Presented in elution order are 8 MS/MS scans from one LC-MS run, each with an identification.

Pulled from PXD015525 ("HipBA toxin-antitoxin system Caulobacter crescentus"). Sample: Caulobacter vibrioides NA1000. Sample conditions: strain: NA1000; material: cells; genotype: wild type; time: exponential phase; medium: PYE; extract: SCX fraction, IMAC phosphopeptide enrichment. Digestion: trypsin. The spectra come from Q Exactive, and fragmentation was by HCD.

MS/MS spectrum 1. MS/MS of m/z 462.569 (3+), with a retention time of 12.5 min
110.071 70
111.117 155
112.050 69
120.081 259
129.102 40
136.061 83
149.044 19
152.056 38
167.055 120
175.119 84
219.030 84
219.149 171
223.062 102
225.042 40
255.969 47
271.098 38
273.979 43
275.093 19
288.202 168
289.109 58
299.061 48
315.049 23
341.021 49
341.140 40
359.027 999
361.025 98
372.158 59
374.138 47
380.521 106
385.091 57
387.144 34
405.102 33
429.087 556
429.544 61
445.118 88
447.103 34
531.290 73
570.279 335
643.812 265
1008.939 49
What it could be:
#1 VFHREADNEIR	99%
Peaks accounted for:
* 110.071 = immonium H
* 120.081 = immonium F
* 175.119 = y(1)+
* 219.149 = a(2)+
* 288.202 = y(2)+
* 380.521 = y(9)+++
* 429.544 = y(10)+++
* 531.290 = y(4)+
* 570.279 = y(9)++
* 643.812 = y(10)++

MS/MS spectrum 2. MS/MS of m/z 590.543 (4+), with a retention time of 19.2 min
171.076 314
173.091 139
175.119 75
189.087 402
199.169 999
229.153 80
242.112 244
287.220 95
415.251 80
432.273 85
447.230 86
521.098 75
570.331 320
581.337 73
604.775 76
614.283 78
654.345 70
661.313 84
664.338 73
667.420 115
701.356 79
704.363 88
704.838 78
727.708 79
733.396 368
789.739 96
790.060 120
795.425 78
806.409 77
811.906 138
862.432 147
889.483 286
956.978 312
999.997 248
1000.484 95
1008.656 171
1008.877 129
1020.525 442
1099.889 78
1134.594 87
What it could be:
#1 STATSSTTSQHHIMGVYNRAPL	90%
Peaks accounted for:
* 171.076 = b(2)-H2O+
* 173.091 = int(TA)
* 189.087 = b(2)+
* 229.153 = y(2)+
* 242.112 = b(3)-H2O+
* 570.331 = y(5)+
* 661.313 = b(13)-H2O++
* 704.363 = y(12)++
* 733.396 = y(6)+
* 811.906 = y(14)++
* 862.432 = y(15)++
* 889.483 = y(8)+
* 999.997 = y(18)++
* 1020.525 = y(9)+

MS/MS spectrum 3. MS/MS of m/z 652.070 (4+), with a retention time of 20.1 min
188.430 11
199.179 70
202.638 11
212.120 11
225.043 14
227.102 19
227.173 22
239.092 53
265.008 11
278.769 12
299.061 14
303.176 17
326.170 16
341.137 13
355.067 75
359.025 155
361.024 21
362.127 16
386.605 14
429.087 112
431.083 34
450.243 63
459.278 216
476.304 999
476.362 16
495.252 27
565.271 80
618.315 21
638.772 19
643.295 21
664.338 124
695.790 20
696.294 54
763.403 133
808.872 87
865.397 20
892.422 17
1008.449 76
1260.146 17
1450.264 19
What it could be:
#1 LIYNNGEHPHQAQNPEVVDFAGR	90%
Peaks accounted for:
* 199.179 = a(2)+
* 227.173 = b(2)+
* 303.176 = y(3)+
* 326.170 = int(PEV)
* 450.243 = y(4)+
* 495.252 = y(9)++
* 565.271 = y(5)+
* 618.315 = b(5)+
* 643.295 = b(11)-H2O++
* 664.338 = y(6)+
* 763.403 = y(7)+
* 808.872 = b(14)++
* 892.422 = y(16)-H2O++

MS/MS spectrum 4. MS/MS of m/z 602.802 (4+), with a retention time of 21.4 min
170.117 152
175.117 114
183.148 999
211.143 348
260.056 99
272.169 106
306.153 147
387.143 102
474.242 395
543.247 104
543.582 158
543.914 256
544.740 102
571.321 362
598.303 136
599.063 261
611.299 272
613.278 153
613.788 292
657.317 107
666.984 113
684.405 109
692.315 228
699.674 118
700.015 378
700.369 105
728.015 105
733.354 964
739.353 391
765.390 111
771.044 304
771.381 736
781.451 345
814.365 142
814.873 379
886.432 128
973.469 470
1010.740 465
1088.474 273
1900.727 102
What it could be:
#1 PLTVVRDPFGTHDSFGAHNNAR	99%
Peaks accounted for:
* 175.117 = y(1)+
* 183.148 = a(2)+
* 211.143 = b(2)+
* 306.153 = y(5)++
* 474.242 = y(4)+
* 543.247 = y(15)+++
* 543.582 = y(15)+++ iso1
* 543.914 = y(15)+++ iso2
* 544.740 = y(10)++
* 598.303 = precursor-H2O++++
* 611.299 = y(5)+
* 613.278 = y(11)++
* 692.315 = y(13)++
* 699.674 = y(19)+++
* 733.354 = y(20)+++
* 739.353 = y(7)+
* 771.044 = y(21)+++
* 771.381 = y(21)+++ iso1
* 781.451 = b(7)+
* 814.365 = y(15)++
* 886.432 = y(8)+
* 973.469 = y(9)+
* 1088.474 = y(10)+

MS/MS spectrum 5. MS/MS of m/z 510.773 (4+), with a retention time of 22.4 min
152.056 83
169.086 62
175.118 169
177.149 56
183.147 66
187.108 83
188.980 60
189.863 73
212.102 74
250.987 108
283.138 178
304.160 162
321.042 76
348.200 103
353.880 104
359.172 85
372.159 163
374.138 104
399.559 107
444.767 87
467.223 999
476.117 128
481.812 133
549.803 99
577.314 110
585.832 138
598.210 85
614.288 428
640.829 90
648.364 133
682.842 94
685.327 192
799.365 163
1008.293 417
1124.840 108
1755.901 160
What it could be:
#1 PLHGEIKLPGQANAFYER	99%
Peaks accounted for:
* 175.118 = y(1)+
* 183.147 = a(2)+
* 283.138 = int(PGQ)
* 304.160 = y(2)+
* 348.200 = b(3)+
* 444.767 = b(8)++
* 467.223 = y(3)+
* 577.314 = b(11)-NH3++
* 585.832 = b(11)++
* 614.288 = y(4)+
* 685.327 = y(5)+
* 799.365 = y(6)+

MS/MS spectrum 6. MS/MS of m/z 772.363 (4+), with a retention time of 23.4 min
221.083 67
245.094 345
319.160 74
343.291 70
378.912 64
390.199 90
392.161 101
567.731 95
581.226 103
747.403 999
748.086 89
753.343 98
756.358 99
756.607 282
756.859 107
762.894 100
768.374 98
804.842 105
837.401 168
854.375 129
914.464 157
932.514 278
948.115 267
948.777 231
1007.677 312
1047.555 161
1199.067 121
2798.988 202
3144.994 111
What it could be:
#1 PM(ox)FADNGSGMHVHQSIWQDGKPLFAGDK	90%
Peaks accounted for:
* 245.094 = b(2)+
* 319.160 = y(3)+
* 390.199 = y(4)+
* 392.161 = b(3)+
* 581.226 = b(11)++
* 747.403 = y(7)+
* 756.358 = precursor-CH4SO++++
* 756.607 = precursor-CH4SO++++ iso1
* 756.859 = precursor-CH4SO++++ iso2
* 854.375 = b(16)-H2O++
* 932.514 = y(9)+
* 948.115 = y(26)+++
* 1047.555 = y(10)+

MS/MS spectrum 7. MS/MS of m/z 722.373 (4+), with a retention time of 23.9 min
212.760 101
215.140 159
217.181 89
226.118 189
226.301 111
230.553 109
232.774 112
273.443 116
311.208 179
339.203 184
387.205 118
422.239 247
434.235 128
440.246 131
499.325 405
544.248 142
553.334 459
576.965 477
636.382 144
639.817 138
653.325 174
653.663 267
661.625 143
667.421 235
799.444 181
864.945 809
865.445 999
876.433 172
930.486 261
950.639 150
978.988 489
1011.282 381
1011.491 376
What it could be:
#1 PAGLTLVYDPMPHEQHSTIYHPAALK	90%
Peaks accounted for:
* 215.140 = int(LT)
* 226.118 = b(3)+
* 311.208 = a(4)+
* 339.203 = b(4)+
* 422.239 = b(5)-H2O+
* 440.246 = b(5)+
* 499.325 = y(5)+
* 553.334 = b(6)+
* 576.965 = y(15)+++
* 636.382 = y(6)+
* 799.444 = y(7)+
* 864.945 = y(15)++
* 865.445 = y(15)++ iso1
* 876.433 = b(24)+++
* 930.486 = b(9)+
* 978.988 = y(17)++

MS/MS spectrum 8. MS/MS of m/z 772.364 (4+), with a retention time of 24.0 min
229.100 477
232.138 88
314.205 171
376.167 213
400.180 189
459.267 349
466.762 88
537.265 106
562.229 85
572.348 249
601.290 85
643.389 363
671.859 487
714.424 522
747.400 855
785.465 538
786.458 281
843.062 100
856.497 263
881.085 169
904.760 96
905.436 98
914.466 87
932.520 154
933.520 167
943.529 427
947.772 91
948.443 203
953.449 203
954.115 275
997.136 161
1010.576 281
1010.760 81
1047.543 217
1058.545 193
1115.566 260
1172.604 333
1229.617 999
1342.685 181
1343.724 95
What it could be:
#1 PMFADNGSGM(ox)HVHQSIWQDGKPLFAGDK	85%
Peaks accounted for:
* 229.100 = b(2)+
* 376.167 = b(3)+
* 466.762 = y(9)++
* 537.265 = y(5)+
* 562.229 = b(5)+
* 747.400 = y(7)+
* 932.520 = y(9)+
* 933.520 = y(9)+ iso1
* 953.449 = y(26)+++
* 1047.543 = y(10)+